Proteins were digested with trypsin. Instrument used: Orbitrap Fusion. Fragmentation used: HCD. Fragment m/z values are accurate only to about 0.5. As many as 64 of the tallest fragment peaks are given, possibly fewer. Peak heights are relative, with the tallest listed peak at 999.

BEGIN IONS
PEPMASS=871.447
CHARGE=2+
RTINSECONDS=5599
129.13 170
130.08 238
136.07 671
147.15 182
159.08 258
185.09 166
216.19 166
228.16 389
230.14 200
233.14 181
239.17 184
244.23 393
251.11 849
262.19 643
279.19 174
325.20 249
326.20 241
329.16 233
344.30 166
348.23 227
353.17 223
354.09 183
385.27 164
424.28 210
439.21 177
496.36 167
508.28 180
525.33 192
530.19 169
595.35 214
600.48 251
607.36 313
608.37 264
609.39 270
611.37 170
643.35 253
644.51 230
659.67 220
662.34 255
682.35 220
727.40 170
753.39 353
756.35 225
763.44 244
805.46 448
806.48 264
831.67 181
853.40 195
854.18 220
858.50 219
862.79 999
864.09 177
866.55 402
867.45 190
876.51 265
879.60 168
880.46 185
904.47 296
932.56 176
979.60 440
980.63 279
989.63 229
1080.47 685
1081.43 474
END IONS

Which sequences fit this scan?
- [Gln->pyro-Glu]-QAGIATHTLIASAFDSR - near certain

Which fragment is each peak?
parent-H2O²⁺ = 862.79, y(10) = 1080.47, y(2) = 262.19, y(10) M+1 = 1081.43, y(9) = 979.60, y(8) = 866.55, y(2)-H2O = 244.23, y(7) = 753.39, y(9) M+1 = 980.63, y(11)²⁺ = 609.39, b(9) = 876.51, b(7) = 662.34, a(4) = 325.20, b(8) = 763.44, b(10) = 989.63, b(4) = 353.17, y(6) = 682.35, b(9)-H2O = 858.50, y(5) = 595.35, b(5) = 424.28, b(6) = 525.33, y(8) M+1 = 867.45, b(6)-NH3 = 508.28

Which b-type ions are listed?
b4, b5, b6, b7, b8, b9 and b10.